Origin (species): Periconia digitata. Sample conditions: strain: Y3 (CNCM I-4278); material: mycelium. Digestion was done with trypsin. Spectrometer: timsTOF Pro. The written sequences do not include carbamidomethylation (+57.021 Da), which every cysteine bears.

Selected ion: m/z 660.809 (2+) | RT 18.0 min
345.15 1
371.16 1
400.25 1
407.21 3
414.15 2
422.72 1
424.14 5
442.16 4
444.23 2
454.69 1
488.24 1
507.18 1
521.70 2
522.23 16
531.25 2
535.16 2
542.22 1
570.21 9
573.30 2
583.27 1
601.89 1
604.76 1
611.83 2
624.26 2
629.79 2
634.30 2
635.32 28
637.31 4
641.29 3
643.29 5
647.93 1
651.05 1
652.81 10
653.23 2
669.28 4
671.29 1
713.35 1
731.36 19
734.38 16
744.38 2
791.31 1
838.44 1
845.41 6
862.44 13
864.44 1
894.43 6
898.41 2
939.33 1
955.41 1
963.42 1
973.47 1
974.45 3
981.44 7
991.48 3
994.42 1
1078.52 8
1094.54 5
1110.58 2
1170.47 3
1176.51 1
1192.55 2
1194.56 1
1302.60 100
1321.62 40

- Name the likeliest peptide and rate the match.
  * QNSEQVLDTMR, probability 99%

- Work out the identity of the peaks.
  {"407.21": "y3", "422.72": "y7-H2O^2", "442.16": "b4-NH3", "522.23": "y4", "531.25": "y9-NH3^2", "570.21": "b5-NH3", "635.32": "y5", "669.28": "b6-NH3", "734.38": "y6", "845.41": "y7-NH3", "862.44": "y7", "973.47": "y8-H2O", "974.45": "y8-NH3", "991.48": "y8", "1078.52": "y9", "1192.55": "y10"}

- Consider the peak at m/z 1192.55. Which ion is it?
  m/z 1192.55 represents y10, namely the last 10 residues (NSEQVLDTMR), charge 1+.

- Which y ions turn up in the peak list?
  y3, y4, y5, y6, y7, y8, y9 and y10.